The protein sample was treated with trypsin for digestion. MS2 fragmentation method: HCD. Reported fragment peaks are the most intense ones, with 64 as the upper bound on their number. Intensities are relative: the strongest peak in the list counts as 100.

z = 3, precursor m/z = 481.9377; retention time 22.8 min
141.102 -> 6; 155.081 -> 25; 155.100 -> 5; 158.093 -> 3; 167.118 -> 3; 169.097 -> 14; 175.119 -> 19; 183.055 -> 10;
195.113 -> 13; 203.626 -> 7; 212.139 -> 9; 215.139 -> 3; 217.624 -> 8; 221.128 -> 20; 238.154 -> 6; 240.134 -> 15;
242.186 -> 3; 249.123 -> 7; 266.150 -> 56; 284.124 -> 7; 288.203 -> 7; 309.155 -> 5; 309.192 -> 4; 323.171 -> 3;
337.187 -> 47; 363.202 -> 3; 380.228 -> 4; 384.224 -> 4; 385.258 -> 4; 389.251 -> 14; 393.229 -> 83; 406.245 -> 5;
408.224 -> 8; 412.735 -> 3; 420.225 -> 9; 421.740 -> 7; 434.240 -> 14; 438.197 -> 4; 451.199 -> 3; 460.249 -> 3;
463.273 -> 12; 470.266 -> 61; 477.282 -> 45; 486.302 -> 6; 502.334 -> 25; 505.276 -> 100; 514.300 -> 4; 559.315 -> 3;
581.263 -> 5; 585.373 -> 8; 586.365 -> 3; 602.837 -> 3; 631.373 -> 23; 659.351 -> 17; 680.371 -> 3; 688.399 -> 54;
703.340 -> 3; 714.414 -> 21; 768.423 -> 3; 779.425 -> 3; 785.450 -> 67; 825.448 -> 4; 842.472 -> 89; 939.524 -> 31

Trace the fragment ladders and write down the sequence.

Precursor (3+) at m/z 481.9377: neutral mass 1442.791 Da.

y ladder, read from the C-terminal end, beginning with water plus a proton (19.018):
y1 175.119: +156.101 = R
y2 288.203: +113.084 = L/I
y3 389.251: +101.048 = T
y4 502.334: +113.083 = L/I
y5 631.373: +129.039 = possibly E
y6 688.399: +57.026 = G
y7 785.450: +97.051 = P
y8 842.472: +57.022 = G
y9 939.524: +97.052 = P
Whole peptide (MH+) minus the last y ion: 504.27 = a gap of unknown composition

b ladder as read from the N-terminus, with a proton (1.007) as the base:
b2 169.097: +168.090 = a gap that could be A + P
b3 240.134: +71.037 = A
b4 337.187: +97.053 = P
b5 434.240: +97.053 = P
b6 505.276: +71.036 = A
b8 659.351: +154.075 = a gap that could be G + P

Sequence with mass gaps: {168.090}APPAPGPG{129.039}LTLR. Leu and Ile weigh the same, so both are written L.

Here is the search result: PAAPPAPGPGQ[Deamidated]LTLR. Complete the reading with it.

- PA: calculated 168.090, observed 168.090
- Q[Deamidated]: calculated 129.043, observed 129.039
The whole peptide comes to 1442.788 Da, against 1442.791 measured.

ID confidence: almost certain, 99%
Matched peaks:
141.102  a2
155.081  internal-PG
158.093  y1-NH3
167.118  internal-PP-CO
169.097  b2
175.119  y1
195.113  internal-PP
212.139  a3
215.139  internal-LT
240.134  b3
266.150  internal-APP
284.124  internal-PGQ[Deamidated]
288.203  y2
309.155  internal-PGPG
309.192  a4
323.171  internal-PAPG
337.187  b4
363.202  internal-PPAP
384.224  y7-H2O++
389.251  y3
393.229  y7++
406.245  a5
412.735  y8-H2O++
420.225  internal-PPAPG
421.740  y8++
434.240  b5
438.197  internal-PGPGQ[Deamidated]
470.266  y9++
477.282  a6
502.334  y4
505.276  b6
602.837  y12++
631.373  y5
659.351  b8
688.399  y6
768.423  y7-NH3
785.450  y7
825.448  y8-NH3
842.472  y8
939.524  y9